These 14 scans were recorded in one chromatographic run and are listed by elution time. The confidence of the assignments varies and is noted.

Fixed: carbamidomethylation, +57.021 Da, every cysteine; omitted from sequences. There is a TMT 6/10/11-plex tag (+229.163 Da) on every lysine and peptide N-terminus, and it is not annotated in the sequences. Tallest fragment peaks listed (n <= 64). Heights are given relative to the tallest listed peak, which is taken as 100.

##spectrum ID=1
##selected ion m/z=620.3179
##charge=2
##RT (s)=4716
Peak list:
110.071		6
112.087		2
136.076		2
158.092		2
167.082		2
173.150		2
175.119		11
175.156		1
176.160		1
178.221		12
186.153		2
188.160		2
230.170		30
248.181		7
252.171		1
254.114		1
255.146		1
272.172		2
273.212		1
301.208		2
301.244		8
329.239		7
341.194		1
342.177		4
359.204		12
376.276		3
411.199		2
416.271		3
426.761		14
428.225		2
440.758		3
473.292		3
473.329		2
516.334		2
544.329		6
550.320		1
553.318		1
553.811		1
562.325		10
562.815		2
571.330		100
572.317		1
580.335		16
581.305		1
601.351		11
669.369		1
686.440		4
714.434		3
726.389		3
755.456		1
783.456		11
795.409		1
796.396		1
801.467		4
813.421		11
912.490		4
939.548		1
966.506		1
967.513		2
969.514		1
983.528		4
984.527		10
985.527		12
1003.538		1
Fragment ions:
175.119,y(1) +R
359.204,y(3) +PS
329.239,b(1) +V
416.271,b(2) +S
473.292,b(3) +G
544.329,b(4) +A
601.351,b(5) +G
714.434,b(6) +L
158.092,y(1)-NH3
341.194,y(3)-H2O
342.177,y(3)-NH3
428.225,y(4)-H3PO4
669.369,y(7)-H3PO4
726.389,y(8)-H3PO4
813.421,y(9)-H3PO4
783.456,b(7)-H3PO4
301.244,a(1)
516.334,a(4)
686.440,a(6)
571.330,precursor-H3PO4²⁺
112.087,R-NH3 immonium
230.170,cleaved tag
Interpretation: VSGAGLS(+79.97)PSR (prob. 0.99)
Modified residues: phosphorylation on S7; Bond coverage: 8 of 9; Protein match: 182 kDa tankyrase-1-binding protein (Tnks1bp1, P58871); Protein positions: 1125-1134; Residues the ladder does not order: P8-S9

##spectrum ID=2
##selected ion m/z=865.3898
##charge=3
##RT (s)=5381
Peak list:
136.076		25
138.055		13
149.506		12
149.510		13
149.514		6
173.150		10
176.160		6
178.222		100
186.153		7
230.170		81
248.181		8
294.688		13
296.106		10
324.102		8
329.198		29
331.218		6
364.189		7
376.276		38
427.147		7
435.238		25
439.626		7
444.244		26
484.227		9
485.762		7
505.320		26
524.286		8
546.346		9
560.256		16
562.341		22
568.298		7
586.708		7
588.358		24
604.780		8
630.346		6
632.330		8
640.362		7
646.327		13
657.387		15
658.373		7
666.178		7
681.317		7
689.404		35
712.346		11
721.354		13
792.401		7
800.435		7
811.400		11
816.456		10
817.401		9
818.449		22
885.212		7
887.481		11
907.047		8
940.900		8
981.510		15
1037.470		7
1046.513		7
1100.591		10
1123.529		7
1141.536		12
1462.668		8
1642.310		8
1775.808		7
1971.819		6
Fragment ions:
376.276,y(1) +K
505.320,y(2) +E
331.218,b(1) +T
294.688,b(3)²⁺ +TR
484.227,b(6)²⁺ +S(+79.97)PD
588.358,y(3)-CH4SO
689.404,y(4)-CH4SO
818.449,y(5)-CH4SO
981.510,y(6)-CH4SO
1141.536,y(7)-CH4SO
1462.668,y(10)-CH4SO
1775.808,y(13)-CH4SO
657.387,b(4)-H3PO4
329.198,b(4)-H3PO4²⁺
435.238,b(6)-H3PO4²⁺
485.762,b(7)-H3PO4²⁺
604.780,b(9)-H2O²⁺
646.327,b(10)-H3PO4²⁺
136.076,Y immonium
230.170,cleaved tag
Interpretation: TTRS(+79.97)PDTSAYCYETM(+15.99)EK (prob. 0.95)
Modified residues: phosphorylation on S4 and oxidation on M15; Bond coverage: 5 of 16; Protein match: Microtubule-associated protein 1B (Map1b, P14873); Protein positions: 2027-2043; Residues the ladder does not order: T2-R3, S4-D6, T7-M15

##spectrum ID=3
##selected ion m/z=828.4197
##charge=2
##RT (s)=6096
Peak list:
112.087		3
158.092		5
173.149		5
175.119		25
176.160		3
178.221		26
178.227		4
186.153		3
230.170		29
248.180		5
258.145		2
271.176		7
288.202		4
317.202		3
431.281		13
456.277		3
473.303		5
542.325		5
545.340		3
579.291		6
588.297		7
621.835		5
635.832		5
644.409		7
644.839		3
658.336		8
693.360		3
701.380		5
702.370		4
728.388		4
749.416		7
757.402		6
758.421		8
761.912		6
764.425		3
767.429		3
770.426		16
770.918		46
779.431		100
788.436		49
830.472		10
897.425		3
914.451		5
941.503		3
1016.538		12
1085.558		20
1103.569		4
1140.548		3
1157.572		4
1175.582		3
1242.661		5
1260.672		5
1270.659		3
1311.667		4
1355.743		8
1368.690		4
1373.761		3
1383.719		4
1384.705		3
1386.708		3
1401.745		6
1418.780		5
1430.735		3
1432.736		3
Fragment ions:
175.119,y(1) +R
288.202,y(2) +L
545.340,y(5) +SGL
644.409,y(6) +V
830.472,y(8) +GE
1016.538,y(10) +GE
317.202,b(1) +S
473.303,b(2) +R
158.092,y(1)-NH3
271.176,y(2)-NH3
941.503,y(9)-H2O
1085.558,y(11)-H3PO4
456.277,b(2)-NH3
542.325,b(3)-H3PO4
728.388,b(5)-H3PO4
914.451,b(7)-H3PO4
1157.572,b(10)-H3PO4
579.291,b(10)-H3PO4²⁺
1270.659,b(11)-H3PO4
635.832,b(11)-H3PO4²⁺
779.431,precursor-H3PO4²⁺
258.145,int(SGL)
112.087,R-NH3 immonium
230.170,cleaved tag
Interpretation: SRS(+79.97)GEGEVSGLLR (prob. 0.99)
Modified residues: phosphorylation on S3; Bond coverage: 8 of 12; Protein match: Transcription intermediary factor 1-beta (Trim28, Q62318); Protein positions: 471-483; Residues the ladder does not order: G4-E5, G6-E7, S9-L11

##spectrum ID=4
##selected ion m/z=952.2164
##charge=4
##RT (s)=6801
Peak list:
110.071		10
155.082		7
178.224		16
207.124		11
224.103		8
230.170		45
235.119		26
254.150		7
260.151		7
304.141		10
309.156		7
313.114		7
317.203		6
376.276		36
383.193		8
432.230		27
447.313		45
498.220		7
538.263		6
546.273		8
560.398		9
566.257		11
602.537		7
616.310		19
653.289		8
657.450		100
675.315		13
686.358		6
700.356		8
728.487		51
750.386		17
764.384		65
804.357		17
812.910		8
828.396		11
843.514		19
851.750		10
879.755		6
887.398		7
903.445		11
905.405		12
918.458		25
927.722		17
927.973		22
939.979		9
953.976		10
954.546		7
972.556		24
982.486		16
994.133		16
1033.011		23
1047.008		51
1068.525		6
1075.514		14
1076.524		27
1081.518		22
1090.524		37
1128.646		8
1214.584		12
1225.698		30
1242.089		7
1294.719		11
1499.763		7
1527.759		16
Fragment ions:
376.276,y(1) +K
447.313,y(2) +A
560.398,y(3) +I
657.450,y(4) +P
728.487,y(5) +A
843.514,y(6) +D
972.556,y(7) +E
1128.646,y(9) +GV
1225.698,y(10) +P
317.203,b(1) +S
432.230,b(2) +D
546.273,b(3) +N
675.315,b(4) +E
804.357,b(5) +E
905.405,b(6) +T
1075.514,b(8) +LG
616.310,b(9)²⁺ +R
700.356,b(11)²⁺ +PA
1527.759,b(12) +Q
764.384,b(12)²⁺
812.910,b(13)²⁺ +P
918.458,b(15)²⁺ +PN
953.976,b(16)²⁺ +A
982.486,b(17)²⁺ +G
1047.008,b(18)²⁺ +E
1090.524,b(19)²⁺ +S
954.546,y(7)-H2O
1294.719,y(11)-H3PO4
887.398,b(6)-H2O
1214.584,b(9)-NH3
1081.518,b(19)-H2O²⁺
1242.089,b(22)-H3PO4²⁺
1499.763,a(12)
927.722,precursor-H3PO4⁴⁺
155.082,int(PG)
207.124,int(PH-CO)
235.119,int(PH)
254.150,int(PGV)
309.156,int(PPN)
383.193,int(PGVE)
498.220,int(PGVED)
566.257,int(PPNAGE)
110.071,H immonium
230.170,cleaved tag
927.973,precursor-H3PO4⁴⁺ isotope
Interpretation: SDNEETLGRPAQPPNAGESPHS(+79.97)PGVEDAPIAK (prob. 0.90); SDNEETLGRPAQPPNAGES(+79.97)PHSPGVEDAPIAK (prob. 0.10)
Positional isomers that this scan does not fully resolve.
Modified residues: phosphorylation on S22; Bond coverage: 25 of 31; Protein match: LIM domain and actin-binding protein 1 (Lima1, Q9ERG0); Protein positions: 467-498; Residues the ladder does not order: L7-G8, P10-A11, P14-N15, P20-S22, G24-V25

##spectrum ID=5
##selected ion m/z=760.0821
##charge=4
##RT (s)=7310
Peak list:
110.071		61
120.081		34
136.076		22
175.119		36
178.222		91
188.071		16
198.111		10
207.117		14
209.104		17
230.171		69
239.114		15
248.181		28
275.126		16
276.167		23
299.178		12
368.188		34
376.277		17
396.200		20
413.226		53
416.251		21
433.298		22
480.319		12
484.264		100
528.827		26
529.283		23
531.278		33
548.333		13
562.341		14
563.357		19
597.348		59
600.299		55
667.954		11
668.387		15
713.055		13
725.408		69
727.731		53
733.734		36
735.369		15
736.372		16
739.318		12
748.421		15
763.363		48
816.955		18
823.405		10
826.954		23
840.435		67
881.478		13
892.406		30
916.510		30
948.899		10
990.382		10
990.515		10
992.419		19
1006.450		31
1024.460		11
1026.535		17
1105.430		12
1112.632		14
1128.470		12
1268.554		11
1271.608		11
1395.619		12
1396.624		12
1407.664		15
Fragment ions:
175.119,y(1) +R
276.167,y(2) +T
413.226,y(3) +H
207.117,y(3)²⁺
484.264,y(4) +A
597.348,y(5) +L
299.178,y(5)²⁺
668.387,y(6) +A
725.408,y(7) +G
840.435,y(8) +D
1026.535,y(10) +SV
1407.664,y(13) +HED
416.251,b(1) +W
531.278,b(2) +D
990.382,b(5) +S(+79.97)YE
396.200,y(3)-NH3
198.111,y(3)-H2O²⁺
823.405,y(8)-NH3
600.299,b(3)-H3PO4
763.363,b(4)-H3PO4
892.406,b(5)-H3PO4
1006.450,b(6)-H3PO4
1395.619,b(9)-H3PO4
209.104,int(AH)
239.114,int(HT)
275.126,int(HH)
110.071,H immonium
120.081,F immonium
136.076,Y immonium
230.171,cleaved tag
1396.624,b(9)-H3PO4 isotope
Interpretation: WDS(+79.97)YENFNQHHEDSVDGALAHTR (prob. 0.99)
Modified residues: phosphorylation on S3; Bond coverage: 13 of 22; Protein match: Tensin-2 (Tns2, Q8CGB6); Protein positions: 453-475; Residues the ladder does not order: S3-E5, N6-H10, H11-D13, S14-V15

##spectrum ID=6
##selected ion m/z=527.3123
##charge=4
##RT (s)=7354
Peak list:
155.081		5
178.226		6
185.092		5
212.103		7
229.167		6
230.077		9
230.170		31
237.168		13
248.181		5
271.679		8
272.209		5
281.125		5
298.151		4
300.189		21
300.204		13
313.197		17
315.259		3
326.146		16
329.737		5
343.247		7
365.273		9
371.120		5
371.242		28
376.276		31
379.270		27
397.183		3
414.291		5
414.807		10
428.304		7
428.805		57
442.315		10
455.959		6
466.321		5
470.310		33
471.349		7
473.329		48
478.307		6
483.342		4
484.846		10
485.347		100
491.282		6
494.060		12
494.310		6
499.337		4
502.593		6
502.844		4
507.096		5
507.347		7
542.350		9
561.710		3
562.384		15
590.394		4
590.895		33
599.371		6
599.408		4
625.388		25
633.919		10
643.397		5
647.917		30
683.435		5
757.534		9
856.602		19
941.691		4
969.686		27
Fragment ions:
376.276,y(1) +K
473.329,y(2) +P
237.168,y(2)²⁺
329.737,b(2)²⁺ +KA
757.534,b(3) +V
379.270,b(3)²⁺
856.602,b(4) +V
428.805,b(4)²⁺
969.686,b(5) +L
485.347,b(5)²⁺
562.384,b(7)²⁺ +PG
590.895,b(8)²⁺ +G
647.917,b(9)²⁺ +N
683.435,b(10)²⁺ +A
542.350,y(3)-H3PO4
271.679,y(3)-H3PO4²⁺
643.397,y(4)-H3PO4
941.691,a(5)
155.081,int(PG)
212.103,int(PGG)
326.146,int(PGGN)
397.183,int(PGGNA)
230.170,cleaved tag
Interpretation: KAVVLPGGNATS(+79.97)PK (prob. 0.99)
Modified residues: phosphorylation on S12; Bond coverage: 10 of 13; Protein match: Zinc finger protein 687 (Znf687, Q9D2D7); Protein positions: 422-435; Residues the ladder does not order: K1-A2, P6-G7, T11-S12

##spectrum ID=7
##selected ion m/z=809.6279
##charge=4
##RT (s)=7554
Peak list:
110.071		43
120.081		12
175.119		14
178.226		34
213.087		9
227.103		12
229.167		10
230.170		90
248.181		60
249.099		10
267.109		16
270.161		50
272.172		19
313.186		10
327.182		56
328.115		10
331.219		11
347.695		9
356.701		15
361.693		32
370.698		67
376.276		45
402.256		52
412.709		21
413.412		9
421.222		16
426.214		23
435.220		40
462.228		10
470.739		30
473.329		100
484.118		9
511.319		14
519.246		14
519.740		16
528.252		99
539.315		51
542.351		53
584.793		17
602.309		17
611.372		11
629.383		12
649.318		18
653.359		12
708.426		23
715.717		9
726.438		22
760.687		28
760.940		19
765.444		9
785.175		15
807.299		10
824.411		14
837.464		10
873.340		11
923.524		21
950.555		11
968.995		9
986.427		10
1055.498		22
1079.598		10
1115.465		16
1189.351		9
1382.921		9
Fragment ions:
376.276,y(1) +K
473.329,y(2) +P
824.411,y(5) +PSS(+79.97)
412.709,y(5)²⁺
331.219,b(1) +T
402.256,b(2) +A
539.315,b(3) +H
270.161,b(3)²⁺
653.359,b(4) +N
327.182,b(4)²⁺
370.698,b(5)²⁺ +S
435.220,b(6)²⁺ +E
470.739,b(7)²⁺ +A
1055.498,b(8) +D
528.252,b(8)²⁺
584.793,b(9)²⁺ +L
649.318,b(10)²⁺ +E
542.351,y(3)-H3PO4
629.383,y(4)-H3PO4
726.438,y(5)-H3PO4
361.693,b(5)-H2O²⁺
426.214,b(6)-H2O²⁺
462.228,b(7)-NH3²⁺
519.246,b(8)-H2O²⁺
519.740,b(8)-NH3²⁺
511.319,a(3)
227.103,int(EP)
249.099,int(EH-H2O)
267.109,int(EH)
110.071,H immonium
120.081,F immonium
230.170,cleaved tag
Interpretation: TAHNSEADLEESFNEHELEPSS(+79.97)PK (prob. 0.98)
Modified residues: phosphorylation on S22; Bond coverage: 13 of 23; Protein match: PHD finger protein 6 (Phf6, Q9D4J7); Protein positions: 134-157; Residues the ladder does not order: E11-E19, P20-S22

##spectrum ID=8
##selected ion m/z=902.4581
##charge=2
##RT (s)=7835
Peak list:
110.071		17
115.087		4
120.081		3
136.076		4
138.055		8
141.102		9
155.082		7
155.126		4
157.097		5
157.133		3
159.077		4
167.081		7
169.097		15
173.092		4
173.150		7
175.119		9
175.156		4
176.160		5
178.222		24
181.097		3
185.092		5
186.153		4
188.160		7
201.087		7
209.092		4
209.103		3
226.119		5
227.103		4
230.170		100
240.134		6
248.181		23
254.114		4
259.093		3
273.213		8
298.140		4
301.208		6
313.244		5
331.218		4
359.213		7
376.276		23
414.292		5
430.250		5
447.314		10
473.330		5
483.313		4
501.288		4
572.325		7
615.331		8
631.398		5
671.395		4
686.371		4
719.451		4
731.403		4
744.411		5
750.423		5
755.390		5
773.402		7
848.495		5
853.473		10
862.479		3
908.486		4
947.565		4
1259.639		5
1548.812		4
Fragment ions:
376.276,y(1) +K
447.314,y(2) +A
750.423,y(5) +STD
301.208,b(1) +A
414.292,b(2) +L
483.313,b(3)-H3PO4
1259.639,b(11)-H3PO4
273.213,a(1)
853.473,precursor-H3PO4²⁺
230.170,cleaved tag
Interpretation: ALS(+79.97)LSSADSTDAK (prob. 0.65); ALSLS(+79.97)SADSTDAK (prob. 0.20); ALSLSS(+79.97)ADSTDAK (prob. 0.10)
Positional isomers that this scan does not fully resolve.
Protein match: Protein PRRC2B (Prrc2b, Q7TPM1); Protein positions: 413-425

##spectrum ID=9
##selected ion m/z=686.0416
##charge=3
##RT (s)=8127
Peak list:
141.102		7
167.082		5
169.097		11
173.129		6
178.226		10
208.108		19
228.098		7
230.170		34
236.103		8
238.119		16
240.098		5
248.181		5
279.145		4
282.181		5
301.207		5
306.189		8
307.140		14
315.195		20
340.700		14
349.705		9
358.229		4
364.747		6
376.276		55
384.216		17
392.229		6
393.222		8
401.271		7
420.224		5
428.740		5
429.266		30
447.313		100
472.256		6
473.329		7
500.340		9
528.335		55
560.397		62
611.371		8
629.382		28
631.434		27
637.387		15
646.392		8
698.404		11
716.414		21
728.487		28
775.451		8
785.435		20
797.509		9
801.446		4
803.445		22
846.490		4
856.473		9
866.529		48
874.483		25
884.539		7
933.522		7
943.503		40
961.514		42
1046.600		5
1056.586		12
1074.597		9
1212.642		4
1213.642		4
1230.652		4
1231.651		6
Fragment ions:
376.276,y(1) +K
447.313,y(2) +A
560.397,y(3) +L
631.434,y(4) +A
728.487,y(5) +P
364.747,y(5)²⁺
301.207,b(1) +A
358.229,b(2) +G
429.266,b(3) +A
528.335,b(4) +V
629.382,b(5) +T
716.414,b(6) +S
803.445,b(7) +S
874.483,b(8) +A
961.514,b(9) +S
1074.597,b(10) +L
797.509,y(6)-H3PO4
884.539,y(7)-H3PO4
611.371,b(5)-H2O
698.404,b(6)-H2O
785.435,b(7)-H2O
856.473,b(8)-H2O
943.503,b(9)-H2O
1056.586,b(10)-H2O
1230.652,b(12)-H3PO4
401.271,a(3)
500.340,a(4)
775.451,a(7)
846.490,a(8)
933.522,a(9)
1046.600,a(10)
141.102,int(PA-CO)
169.097,int(PA)
282.181,int(PAL)
230.170,cleaved tag
1231.651,b(12)-H3PO4 isotope
Interpretation: AGAVTSSASLSS(+79.97)PALAK (prob. 0.90); AGAVTSSASLS(+79.97)SPALAK (prob. 0.05)
Positional isomers that this scan does not fully resolve.
Modified residues: phosphorylation on S12; Bond coverage: 15 of 16; Protein match: Treacle protein (Tcof1, O08784); Protein positions: 582-598; Residues the ladder does not order: S11-S12

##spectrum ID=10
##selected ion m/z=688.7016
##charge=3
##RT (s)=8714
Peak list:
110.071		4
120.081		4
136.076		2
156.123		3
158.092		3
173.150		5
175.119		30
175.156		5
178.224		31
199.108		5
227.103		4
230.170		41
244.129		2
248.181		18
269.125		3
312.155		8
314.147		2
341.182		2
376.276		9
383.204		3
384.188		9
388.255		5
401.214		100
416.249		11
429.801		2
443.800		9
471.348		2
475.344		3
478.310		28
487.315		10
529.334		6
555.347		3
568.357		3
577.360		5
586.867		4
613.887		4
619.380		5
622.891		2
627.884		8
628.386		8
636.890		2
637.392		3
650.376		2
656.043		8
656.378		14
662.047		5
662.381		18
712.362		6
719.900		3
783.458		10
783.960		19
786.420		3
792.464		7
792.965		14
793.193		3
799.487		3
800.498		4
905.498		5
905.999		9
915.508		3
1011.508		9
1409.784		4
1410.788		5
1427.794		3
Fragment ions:
175.119,y(1) +R
401.214,y(3) +PE
712.362,y(6) +PVD
1011.508,y(9) +PTT
416.249,b(1) +W
529.334,b(2) +L
443.800,b(3)²⁺ +K
158.092,y(1)-NH3
383.204,y(3)-H2O
384.188,y(3)-NH3
478.310,b(4)-H3PO4²⁺
577.360,b(6)-H3PO4²⁺
627.884,b(7)-H3PO4²⁺
783.458,b(10)-H3PO4²⁺
388.255,a(1)
656.043,precursor-H3PO4³⁺
199.108,int(PT)
227.103,int(PE)
312.155,int(PVD)
471.348,int(LK)
230.170,cleaved tag
628.386,b(7)-H3PO4²⁺ isotope
656.378,precursor-H3PO4³⁺ isotope
Interpretation: WLKS(+79.97)PTTPVDPER (prob. 0.95)
Modified residues: phosphorylation on S4; Bond coverage: 7 of 12; Protein match: Calmodulin-regulated spectrin-associated protein 2 (Camsap2, Q8C1B1); Protein positions: 833-845; Residues the ladder does not order: P5-T7, P8-D10, P11-E12

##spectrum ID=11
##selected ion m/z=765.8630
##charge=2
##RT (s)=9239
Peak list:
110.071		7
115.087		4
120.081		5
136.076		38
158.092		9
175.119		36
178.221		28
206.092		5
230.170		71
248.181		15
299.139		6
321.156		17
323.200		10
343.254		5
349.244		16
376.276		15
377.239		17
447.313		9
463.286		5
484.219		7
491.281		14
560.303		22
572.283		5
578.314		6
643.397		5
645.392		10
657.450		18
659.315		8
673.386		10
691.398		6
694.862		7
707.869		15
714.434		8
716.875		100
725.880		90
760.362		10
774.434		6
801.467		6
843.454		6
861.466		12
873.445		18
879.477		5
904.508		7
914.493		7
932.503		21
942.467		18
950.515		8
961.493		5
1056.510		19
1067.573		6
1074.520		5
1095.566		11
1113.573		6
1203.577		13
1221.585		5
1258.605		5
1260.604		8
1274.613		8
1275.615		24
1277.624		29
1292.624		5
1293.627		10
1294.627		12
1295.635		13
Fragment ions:
175.119,y(1) +R
572.283,y(4) +AYY
659.315,y(5) +S
760.362,y(6) +T
873.445,y(7) +I
377.239,b(1) +F
491.281,b(2) +N
158.092,y(1)-NH3
321.156,y(2)-NH3
484.219,y(3)-NH3
942.467,y(8)-H3PO4
1056.510,y(9)-H3PO4
560.303,b(3)-H3PO4
673.386,b(4)-H3PO4
774.434,b(5)-H3PO4
861.466,b(6)-H3PO4
932.503,b(7)-H3PO4
1095.566,b(8)-H3PO4
349.244,a(1)
463.286,a(2)
716.875,precursor-H3PO4²⁺
120.081,F immonium
136.076,Y immonium
230.170,cleaved tag
Interpretation: FNS(+79.97)ITSAYYR (prob. 0.95); FNSIT(+79.97)SAYYR (prob. 0.05)
Positional isomers that this scan does not fully resolve.
Modified residues: phosphorylation on S3; Bond coverage: 7 of 9; Protein match: Ras-related protein Rab-12 (Rab12, P35283); Protein positions: 103-112; Residues the ladder does not order: A7-Y9

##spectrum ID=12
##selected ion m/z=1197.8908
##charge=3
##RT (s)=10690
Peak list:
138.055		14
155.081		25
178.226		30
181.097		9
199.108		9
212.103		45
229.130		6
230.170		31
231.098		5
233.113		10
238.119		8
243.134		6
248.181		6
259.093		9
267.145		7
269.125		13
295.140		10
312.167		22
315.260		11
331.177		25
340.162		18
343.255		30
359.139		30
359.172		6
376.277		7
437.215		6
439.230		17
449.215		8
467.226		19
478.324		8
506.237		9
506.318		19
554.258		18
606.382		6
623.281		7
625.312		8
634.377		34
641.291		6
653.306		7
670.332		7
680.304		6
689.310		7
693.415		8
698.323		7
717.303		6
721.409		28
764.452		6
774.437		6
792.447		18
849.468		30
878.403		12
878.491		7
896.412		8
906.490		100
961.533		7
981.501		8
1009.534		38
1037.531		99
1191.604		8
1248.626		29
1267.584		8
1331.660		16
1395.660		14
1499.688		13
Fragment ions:
233.113,y(2) +VD
1499.688,y(16)
343.255,b(1) +L
506.318,b(2) +Y
634.377,b(3) +Q
721.409,b(4) +S
792.447,b(5) +A
849.468,b(6) +G
906.490,b(7) +G
1037.531,b(8) +M
1191.604,b(10) +PG
1248.626,b(11) +G
1395.660,b(12) +M(+15.99)
774.437,b(5)-H2O
1331.660,b(12)-CH4SO
315.260,a(1)
478.324,a(2)
606.382,a(3)
693.415,a(4)
764.452,a(5)
878.491,a(7)
1009.534,a(8)
155.081,int(PG)
181.097,int(PT-H2O)
199.108,int(PT)
212.103,int(PGG)
231.098,int(EE-CO)
243.134,int(IE)
259.093,int(EE)
269.125,int(PGGG)
340.162,int(PGGGA)
359.139,int(PGGM(+15.99))
359.172,int(PGGF)
437.215,int(PGGGAP)
467.226,int(PPSGGA)
230.170,cleaved tag
Interpretation: LYQSAGGMPGGM(+15.99)PGGFPGGGAPPSGGASSGPTIEEVD (prob. 0.90)
Modified residues: oxidation on M12; Bond coverage: 13 of 36; Protein match: Heat shock cognate 71 kDa protein (Hspa8, P63017); Protein positions: 610-646; Residues the ladder does not order: P9-G10, P13-A21, P22-E35, V36-D37

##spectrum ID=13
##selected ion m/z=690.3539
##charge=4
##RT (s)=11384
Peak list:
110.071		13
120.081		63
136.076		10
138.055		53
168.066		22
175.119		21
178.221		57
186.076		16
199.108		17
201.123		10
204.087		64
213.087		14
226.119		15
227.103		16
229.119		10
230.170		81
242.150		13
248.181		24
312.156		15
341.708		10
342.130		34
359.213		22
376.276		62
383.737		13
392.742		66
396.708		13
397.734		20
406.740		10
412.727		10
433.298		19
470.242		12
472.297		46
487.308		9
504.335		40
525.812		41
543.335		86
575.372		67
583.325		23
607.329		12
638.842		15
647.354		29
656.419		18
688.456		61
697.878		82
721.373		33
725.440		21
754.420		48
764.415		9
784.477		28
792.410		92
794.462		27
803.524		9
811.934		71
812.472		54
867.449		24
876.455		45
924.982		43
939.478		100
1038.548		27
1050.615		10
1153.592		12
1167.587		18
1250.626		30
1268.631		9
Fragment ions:
175.119,y(1) +R
1050.615,y(6)
525.812,y(6)²⁺
583.325,y(7)²⁺ +D
647.354,y(8)²⁺ +Q
697.878,y(9)²⁺ +T
754.420,y(10)²⁺ +L
811.934,y(11)²⁺ +D
876.455,y(12)²⁺ +E
924.982,y(13)²⁺ +P
359.213,b(1) +E
472.297,b(2) +L
543.335,b(3) +A
656.419,b(4) +L
638.842,y(8)-NH3²⁺
867.449,y(12)-H2O²⁺
725.440,b(5)-H2O
812.472,b(6)-H3PO4
1153.592,b(9)-H3PO4
342.130,int(PED)
120.081,F immonium
230.170,cleaved tag
Interpretation: ELALSS(+79.97)PEDLTQDFEELKR (prob. 0.60); ELALS(+79.97)SPEDLTQDFEELKR (prob. 0.40)
Positional isomers that this scan does not fully resolve.
Protein match: Microtubule-associated protein 1A (Map1a, Q9QYR6); Protein positions: 522-540

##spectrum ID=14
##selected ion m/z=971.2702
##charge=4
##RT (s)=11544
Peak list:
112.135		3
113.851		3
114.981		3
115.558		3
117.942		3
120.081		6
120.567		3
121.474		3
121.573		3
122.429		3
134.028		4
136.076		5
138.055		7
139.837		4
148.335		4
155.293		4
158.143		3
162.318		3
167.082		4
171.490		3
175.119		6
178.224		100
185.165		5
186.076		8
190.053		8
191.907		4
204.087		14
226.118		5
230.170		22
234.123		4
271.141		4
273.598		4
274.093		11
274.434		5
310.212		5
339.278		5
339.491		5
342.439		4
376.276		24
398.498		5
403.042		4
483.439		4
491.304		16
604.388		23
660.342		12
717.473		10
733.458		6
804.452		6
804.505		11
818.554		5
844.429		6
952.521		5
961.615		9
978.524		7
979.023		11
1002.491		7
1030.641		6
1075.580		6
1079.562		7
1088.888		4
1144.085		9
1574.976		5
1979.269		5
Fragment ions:
376.276,y(1) +K
491.304,y(2) +D
604.388,y(3) +L
717.473,y(4) +L
804.505,y(5) +S
660.342,b(4)
844.429,b(6) +PS
1002.491,b(8) +GT
978.524,b(15)-H3PO4²⁺
1079.562,b(17)-H3PO4²⁺
271.141,int(VNG)
230.170,cleaved tag
979.023,b(15)-H3PO4²⁺ isotope
Interpretation: ATEEPSGTGS(+79.97)DELIKSDQVNGVLVLSLLDK (prob. 0.75); ATEEPSGTGSDELIKS(+79.97)DQVNGVLVLSLLDK (prob. 0.10); ATEEPSGT(+79.97)GSDELIKSDQVNGVLVLSLLDK (prob. 0.05)
Positional isomers that this scan does not fully resolve.
Protein match: Caveolae-associated protein 1 (Cavin1, O54724); Protein positions: 33-62

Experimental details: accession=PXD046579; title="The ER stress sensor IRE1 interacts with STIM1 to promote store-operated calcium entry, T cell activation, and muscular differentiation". Organism of origin: Mus musculus. The sample: strain: mouse embryonic fibroblasts; material: cells; medium: 25 mM glucose medium; extract: Fe-NTA phosphopeptide enrichment; mixed genotypes: IRE1 knockout and IRE1 knockout with IRE1-HA re-expression. The peptides come from proteins digested with trypsin. Spectra were acquired by HCD fragmentation; the instrument was Orbitrap Fusion Lumos.